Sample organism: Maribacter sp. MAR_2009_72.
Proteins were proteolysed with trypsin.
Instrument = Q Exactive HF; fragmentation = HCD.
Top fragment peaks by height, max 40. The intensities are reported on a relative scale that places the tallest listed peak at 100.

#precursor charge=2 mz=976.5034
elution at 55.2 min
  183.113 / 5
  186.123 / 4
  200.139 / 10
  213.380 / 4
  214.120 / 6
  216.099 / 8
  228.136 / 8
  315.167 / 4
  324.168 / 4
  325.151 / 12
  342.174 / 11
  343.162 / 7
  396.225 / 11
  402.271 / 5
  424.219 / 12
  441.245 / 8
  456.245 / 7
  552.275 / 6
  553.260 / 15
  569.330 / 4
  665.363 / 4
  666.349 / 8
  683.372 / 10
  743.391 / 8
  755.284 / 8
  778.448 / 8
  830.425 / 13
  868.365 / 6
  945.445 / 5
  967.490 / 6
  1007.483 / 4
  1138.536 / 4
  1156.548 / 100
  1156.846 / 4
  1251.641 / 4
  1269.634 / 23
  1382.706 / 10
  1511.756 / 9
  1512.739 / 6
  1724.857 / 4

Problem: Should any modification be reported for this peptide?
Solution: No.

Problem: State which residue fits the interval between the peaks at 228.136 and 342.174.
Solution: A difference of 114.038 is observed; it matches asparagine (N), residue mass 114.043.

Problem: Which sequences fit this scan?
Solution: QVNVELLPNDSPEDIAAK (prob. 0.99)

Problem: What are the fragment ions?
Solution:
ion	m/z
VN-CO internal	186.123
a2	200.139
VN internal	214.120
b2	228.136
b3-H2O	324.168
b3-NH3	325.151
b3	342.174
NVE internal	343.162
y4	402.271
b4-NH3	424.219
b4	441.245
NVEL internal	456.245
b5-H2O	552.275
b5-NH3	553.260
b6-H2O	665.363
b6-NH3	666.349
b6	683.372
y7	743.391
b7-H2O	778.448
y8	830.425
y9	945.445
p-H2O++	967.490
y11-H2O	1138.536
y11	1156.548
y12	1269.634
y13	1382.706
y14	1511.756
y16	1724.857

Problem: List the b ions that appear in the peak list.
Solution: b2, b3, b4 and b6.

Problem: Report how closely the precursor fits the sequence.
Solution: Error +1.2 ppm vs. calculated m/z 976.5022.

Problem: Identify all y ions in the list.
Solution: y4, y7, y8, y9, y11, y12, y13, y14 and y16.